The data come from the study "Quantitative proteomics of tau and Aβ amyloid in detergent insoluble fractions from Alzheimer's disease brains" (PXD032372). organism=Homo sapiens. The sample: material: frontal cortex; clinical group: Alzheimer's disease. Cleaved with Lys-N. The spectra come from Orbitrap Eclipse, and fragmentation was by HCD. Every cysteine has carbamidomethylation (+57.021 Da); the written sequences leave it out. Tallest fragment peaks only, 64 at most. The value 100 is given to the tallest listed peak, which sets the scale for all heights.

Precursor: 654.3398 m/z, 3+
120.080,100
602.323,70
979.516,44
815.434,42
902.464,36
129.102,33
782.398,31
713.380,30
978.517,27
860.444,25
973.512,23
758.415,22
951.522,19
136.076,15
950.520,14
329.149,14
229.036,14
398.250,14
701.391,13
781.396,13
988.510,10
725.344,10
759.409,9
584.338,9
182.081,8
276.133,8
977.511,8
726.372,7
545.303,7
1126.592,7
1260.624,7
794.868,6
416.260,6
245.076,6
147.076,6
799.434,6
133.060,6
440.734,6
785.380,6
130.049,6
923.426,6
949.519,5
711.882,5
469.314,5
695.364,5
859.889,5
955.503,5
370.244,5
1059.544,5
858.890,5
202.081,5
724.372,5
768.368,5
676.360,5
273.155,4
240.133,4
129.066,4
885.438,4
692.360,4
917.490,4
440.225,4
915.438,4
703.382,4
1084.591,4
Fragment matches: 120.080 is b2-H2O++, 129.066 is y1-H2O, 130.049 is y1-NH3, 147.076 is y1, 202.081 is internal SGG, 240.133 is b2-NH3, 245.076 is internal DE, 273.155 is y4++, 276.133 is internal FQ, 370.244 is b3, 398.250 is y3-H2O, 416.260 is y3, 469.314 is b4, 545.303 is y4, 584.338 is b5, 602.323 is y5, 695.364 is b6-H2O, 701.391 is y6, 713.380 is b6, 758.415 is y7, 815.434 is y8, 860.444 is b7, 885.438 is y9-NH3, 902.464 is y9, 973.512 is y10, 988.510 is b8, 1059.544 is b9, 1260.624 is b12
Rank 1: KQLVDEFQASGGVGERLQ 99%
PTMs: none; Chemical formula: C84H137N25O29; Theoretical neutral mass: 1960.0014 Da; Precursor mass error: -2.0 ppm; Explained intensity: 56%; From protein: Carnitine O-acetyltransferase (CRAT, P43155); Residues: 67-84; Measured neutral mass: 1959.998 Da; Order taken from the database: K1-L3, R16-L17